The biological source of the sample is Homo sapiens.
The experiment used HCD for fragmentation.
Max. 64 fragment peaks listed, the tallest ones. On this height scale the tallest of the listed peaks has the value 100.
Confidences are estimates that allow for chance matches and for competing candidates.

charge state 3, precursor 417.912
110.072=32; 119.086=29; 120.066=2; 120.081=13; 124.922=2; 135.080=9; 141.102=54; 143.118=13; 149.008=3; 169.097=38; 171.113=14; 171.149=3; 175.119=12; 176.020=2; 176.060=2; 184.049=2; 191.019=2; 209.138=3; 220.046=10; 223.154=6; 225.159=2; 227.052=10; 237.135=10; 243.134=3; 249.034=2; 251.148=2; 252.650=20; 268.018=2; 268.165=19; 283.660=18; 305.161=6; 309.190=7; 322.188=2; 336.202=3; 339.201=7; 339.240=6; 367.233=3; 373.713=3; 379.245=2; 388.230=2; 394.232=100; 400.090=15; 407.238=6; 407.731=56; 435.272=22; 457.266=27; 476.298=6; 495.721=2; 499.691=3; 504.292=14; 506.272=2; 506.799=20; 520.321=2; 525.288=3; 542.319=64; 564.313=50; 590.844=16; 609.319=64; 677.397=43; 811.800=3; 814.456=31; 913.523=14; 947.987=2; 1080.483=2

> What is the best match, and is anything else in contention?
APAVVHIELFR 99%

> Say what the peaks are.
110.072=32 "H immonium"; 119.086=29 "?"; 120.066=2 "?"; 120.081=13 "F immonium"; 124.922=2 "?"; 135.080=9 "?"; 141.102=54 "a2"; 143.118=13 "int AV-CO"; 149.008=3 "?"; 169.097=38 "b2"; 171.113=14 "int AV"; 171.149=3 "?"; 175.119=12 "y1"; 176.020=2 "?"; 176.060=2 "?"; 184.049=2 "?"; 191.019=2 "?"; 209.138=3 "int VH-CO"; 220.046=10 "?"; 223.154=6 "int HI-CO"; 225.159=2 "?"; 227.052=10 "?"; 237.135=10 "int VH"; 243.134=3 "int IE"; 249.034=2 "?"; 251.148=2 "int HI"; 252.650=20 "?"; 268.018=2 "?"; 268.165=19 "int PAV"; 283.660=18 "?"; 305.161=6 "y2-NH3"; 309.190=7 "?"; 322.188=2 "y2"; 336.202=3 "int VVH"; 339.201=7 "b4"; 339.240=6 "?"; 367.233=3 "int PAVV"; 373.713=3 "?"; 379.245=2 "?"; 388.230=2 "?"; 394.232=100 "y10+++"; 400.090=15 "?"; 407.238=6 "int AVVH"; 407.731=56 "y6++"; 435.272=22 "y3"; 457.266=27 "y7++"; 476.298=6 "?"; 495.721=2 "?"; 499.691=3 "?"; 504.292=14 "int PAVVH"; 506.272=2 "?"; 506.799=20 "y8++"; 520.321=2 "?"; 525.288=3 "?"; 542.319=64 "y9++"; 564.313=50 "y4"; 590.844=16 "y10++"; 609.319=64 "?"; 677.397=43 "y5"; 811.800=3 "?"; 814.456=31 "y6"; 913.523=14 "y7"; 947.987=2 "?"; 1080.483=2 "?"